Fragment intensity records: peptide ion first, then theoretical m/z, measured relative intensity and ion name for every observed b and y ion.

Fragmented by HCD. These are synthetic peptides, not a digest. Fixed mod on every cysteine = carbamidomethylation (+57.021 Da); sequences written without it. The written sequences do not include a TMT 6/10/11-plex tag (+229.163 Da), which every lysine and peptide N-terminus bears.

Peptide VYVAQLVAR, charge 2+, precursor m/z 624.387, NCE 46
(1073.66, 3%) <b8>;
(919.54, 18%) <y8>;
(903.55, 6%) <b6>;
(790.47, 59%) <b5>;
(756.47, 10%) <y7>;
(662.41, 86%) <b4>;
(657.40, 12%) <y6>;
(591.37, 89%) <b3>;
(586.37, 4%) <y5>;
(492.30, 80%) <b2>;
(458.31, 11%) <y4>;
(345.22, 10%) <y3>;
(329.24, 68%) <b1>;
(246.16, 18%) <y2>;
(175.12, 100%) <y1>

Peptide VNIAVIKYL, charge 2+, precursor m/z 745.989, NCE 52
(839.56, 1%) <b6>;
(765.51, 1%) <y4>;
(726.47, 10%) <b5>;
(652.42, 6%) <y3>;
(627.40, 44%) <b4>;
(556.37, 40%) <b3>;
(443.28, 100%) <b2>;
(329.24, 59%) <b1>

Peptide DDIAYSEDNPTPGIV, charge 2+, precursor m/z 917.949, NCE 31
(1450.65, 31%) <b11>;
(1349.61, 7%) <b10>;
(1252.55, 62%) <b9>;
(1138.51, 35%) <b8>;
(1023.48, 9%) <b7>;
(894.44, 9%) <b6>;
(807.41, 39%) <b5>;
(644.35, 27%) <b4>;
(583.34, 7%) <y6>;
(573.31, 14%) <b3>;
(460.22, 12%) <b2>;
(385.24, 100%) <y4>;
(345.20, 4%) <b1>;
(288.19, 6%) <y3>;
(231.17, 12%) <y2>